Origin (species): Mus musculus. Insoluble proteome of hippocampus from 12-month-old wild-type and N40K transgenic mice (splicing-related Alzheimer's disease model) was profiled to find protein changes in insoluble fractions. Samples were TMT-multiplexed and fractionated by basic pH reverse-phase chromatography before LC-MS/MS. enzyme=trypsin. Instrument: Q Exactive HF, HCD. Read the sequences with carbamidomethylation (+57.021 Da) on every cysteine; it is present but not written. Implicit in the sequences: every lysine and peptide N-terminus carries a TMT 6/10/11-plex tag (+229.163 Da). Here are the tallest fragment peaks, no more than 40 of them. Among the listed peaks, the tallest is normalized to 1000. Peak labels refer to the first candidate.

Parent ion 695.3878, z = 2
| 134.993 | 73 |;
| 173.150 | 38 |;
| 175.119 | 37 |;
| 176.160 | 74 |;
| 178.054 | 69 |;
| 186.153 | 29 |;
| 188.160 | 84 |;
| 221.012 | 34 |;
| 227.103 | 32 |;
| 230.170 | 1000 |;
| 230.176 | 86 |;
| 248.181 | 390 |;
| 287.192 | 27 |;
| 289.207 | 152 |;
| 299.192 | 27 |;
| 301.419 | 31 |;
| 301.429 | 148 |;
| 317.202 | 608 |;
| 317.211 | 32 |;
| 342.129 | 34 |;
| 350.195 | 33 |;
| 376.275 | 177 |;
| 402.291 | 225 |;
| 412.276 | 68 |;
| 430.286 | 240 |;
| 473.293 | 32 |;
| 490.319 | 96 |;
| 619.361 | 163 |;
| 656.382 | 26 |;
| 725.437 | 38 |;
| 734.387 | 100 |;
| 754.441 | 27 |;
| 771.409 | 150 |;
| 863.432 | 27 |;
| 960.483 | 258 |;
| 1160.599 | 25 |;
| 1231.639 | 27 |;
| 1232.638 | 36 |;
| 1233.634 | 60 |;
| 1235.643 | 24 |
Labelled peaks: y1 376.275 | y2 490.319 | y3 619.361 | y4 734.387 | y5 863.432 | y6 960.483 | b1 317.202 | b2 430.286 | b4 656.382 | b5 771.409 | y2-NH3 473.293 | b2-H2O 412.276 | a1 289.207 | a2 402.291 | internal-PE 227.103 | internal-PED 342.129 | whole tag 230.170
Best match: SLPEDENK
Posterior probability: 99%
Molecular formula: C54[13C]8H102N12[15N]2O21 | Calculated mass: 1388.7553 Da | Bonds covered: 7 of 7 | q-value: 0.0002 | Protein match: E3 ubiquitin-protein ligase UBR2 (Ubr2, Q6WKZ8) | Protein's organism: Mus musculus